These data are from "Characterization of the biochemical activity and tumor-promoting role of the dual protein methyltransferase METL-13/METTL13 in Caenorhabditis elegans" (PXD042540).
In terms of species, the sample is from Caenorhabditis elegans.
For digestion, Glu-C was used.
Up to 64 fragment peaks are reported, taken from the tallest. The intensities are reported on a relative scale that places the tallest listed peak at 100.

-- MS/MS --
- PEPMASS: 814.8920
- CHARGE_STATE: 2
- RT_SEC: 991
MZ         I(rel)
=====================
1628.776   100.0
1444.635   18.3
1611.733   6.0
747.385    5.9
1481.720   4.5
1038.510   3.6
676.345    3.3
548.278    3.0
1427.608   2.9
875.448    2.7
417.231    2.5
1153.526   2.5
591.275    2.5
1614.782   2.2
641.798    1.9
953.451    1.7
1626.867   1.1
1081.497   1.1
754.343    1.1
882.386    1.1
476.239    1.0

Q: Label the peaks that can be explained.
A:
* 548.278 = y4
* 591.275 = b5
* 676.345 = y5
* 747.385 = y6
* 754.343 = b6
* 875.448 = y7
* 882.386 = b7
* 953.451 = b8
* 1038.510 = y8
* 1081.497 = b9
* 1153.526 = y9
* 1427.608 = y11-NH3
* 1444.635 = y11
* 1481.720 = b12
* 1628.776 = parent

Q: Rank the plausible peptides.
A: LAYQDYQAQMLRE
Assignment confidence: 99%

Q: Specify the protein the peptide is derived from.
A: RRM domain-containing protein (nono-1, B3GWA1), residues 343 to 355.

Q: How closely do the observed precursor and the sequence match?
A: Calculation gives m/z 814.8905, hence an error of +1.8 ppm.

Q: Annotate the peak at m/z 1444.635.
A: m/z 1444.635 is labelled y11, which refers to the last 11 residues (YQDYQAQMLRE), charge 1+.